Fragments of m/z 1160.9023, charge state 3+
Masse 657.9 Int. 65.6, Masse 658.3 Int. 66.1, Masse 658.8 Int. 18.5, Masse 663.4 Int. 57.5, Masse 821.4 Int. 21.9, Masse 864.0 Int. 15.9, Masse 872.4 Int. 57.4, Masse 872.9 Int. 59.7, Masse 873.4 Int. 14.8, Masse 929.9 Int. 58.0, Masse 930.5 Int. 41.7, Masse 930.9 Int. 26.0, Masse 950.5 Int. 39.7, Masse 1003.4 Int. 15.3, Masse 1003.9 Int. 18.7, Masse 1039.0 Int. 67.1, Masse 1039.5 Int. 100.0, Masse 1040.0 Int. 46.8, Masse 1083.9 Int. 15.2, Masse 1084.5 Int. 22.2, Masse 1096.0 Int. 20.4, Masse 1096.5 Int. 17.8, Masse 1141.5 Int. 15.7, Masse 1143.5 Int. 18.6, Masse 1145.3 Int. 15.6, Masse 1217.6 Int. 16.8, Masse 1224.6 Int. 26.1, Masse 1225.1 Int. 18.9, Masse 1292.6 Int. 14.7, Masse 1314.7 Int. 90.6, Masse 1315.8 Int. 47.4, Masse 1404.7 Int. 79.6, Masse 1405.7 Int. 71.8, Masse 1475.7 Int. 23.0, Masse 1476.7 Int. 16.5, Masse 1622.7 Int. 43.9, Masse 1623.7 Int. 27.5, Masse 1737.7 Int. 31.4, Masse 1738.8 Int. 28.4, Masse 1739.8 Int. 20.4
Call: NPVNYFAEVEQIAFDPSNMPPGIEASPDK(+304.21) [probable]
Elemental formula: C150[13C]7H235N35[15N]2O50S
Calculated monoisotopic mass: 3479.6880 Da
Precursor error: -0.8 ppm
Share of listed intensity explained: 63%
Bonds covered: 11 of 28
Protein match: Catalase (CAT, P04040)
Residues: 321-349
Precursor neutral mass: 3479.685 Da
Assigned peaks:
Masse 657.9 Int. 65.6 = none, Masse 658.3 Int. 66.1 = y10 2+, Masse 658.8 Int. 18.5 = none, Masse 663.4 Int. 57.5 = y3, Masse 821.4 Int. 21.9 = y5, Masse 864.0 Int. 15.9 = none, Masse 872.4 Int. 57.4 = none, Masse 872.9 Int. 59.7 = y14 2+, Masse 873.4 Int. 14.8 = none, Masse 929.9 Int. 58.0 = y15 2+, Masse 930.5 Int. 41.7 = none, Masse 930.9 Int. 26.0 = none, Masse 950.5 Int. 39.7 = y6, Masse 1003.4 Int. 15.3 = none, Masse 1003.9 Int. 18.7 = y16 2+, Masse 1039.0 Int. 67.1 = y17 2+, Masse 1039.5 Int. 100.0 = none, Masse 1040.0 Int. 46.8 = none, Masse 1083.9 Int. 15.2 = none, Masse 1084.5 Int. 22.2 = b19 2+, Masse 1096.0 Int. 20.4 = y18 2+, Masse 1096.5 Int. 17.8 = none, Masse 1141.5 Int. 15.7 = none, Masse 1143.5 Int. 18.6 = none, Masse 1145.3 Int. 15.6 = none, Masse 1217.6 Int. 16.8 = y9, Masse 1224.6 Int. 26.1 = y20 2+, Masse 1225.1 Int. 18.9 = none, Masse 1292.6 Int. 14.7 = none, Masse 1314.7 Int. 90.6 = y10, Masse 1315.8 Int. 47.4 = y10 iso1, Masse 1404.7 Int. 79.6 = b12, Masse 1405.7 Int. 71.8 = b12 iso1, Masse 1475.7 Int. 23.0 = b13, Masse 1476.7 Int. 16.5 = b13 iso1, Masse 1622.7 Int. 43.9 = b14, Masse 1623.7 Int. 27.5 = b14 iso1, Masse 1737.7 Int. 31.4 = b15, Masse 1738.8 Int. 28.4 = b15 iso1, Masse 1739.8 Int. 20.4 = none

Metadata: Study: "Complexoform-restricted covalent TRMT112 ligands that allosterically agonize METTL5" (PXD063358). The analysed material came from Homo sapiens. Ramos cells treated with competitors (50 µM, 3 h) then alkyne probes (10 µM, 1 h); lysate click-conjugated to biotin-azide, streptavidin-enriched, on-bead trypsin digest, TMT labelled, fractionated; C18 nanoLC, Orbitrap MS3-based TMT quantification. Recorded for this sample: strain: Ramos; material: cells; extract: streptavidin enrichment of probe-labelled proteins (protein-directed ABPP); method: TMT multiplex, MS3, Orbitrap; multiplexed conditions: DMSO or competitors FWG-1A, FWG-1B, FWG-2A, FWG-2B (50 µM, 3 h) followed by alkyne probes FWG-3A, FWG-3B, FWG-4A, FWG-4B (10 µM, 1 h); fraction: 06. Protein cleavage by trypsin. MS2 fragmentation method: CID. Fragment m/z values are accurate only to about 0.5.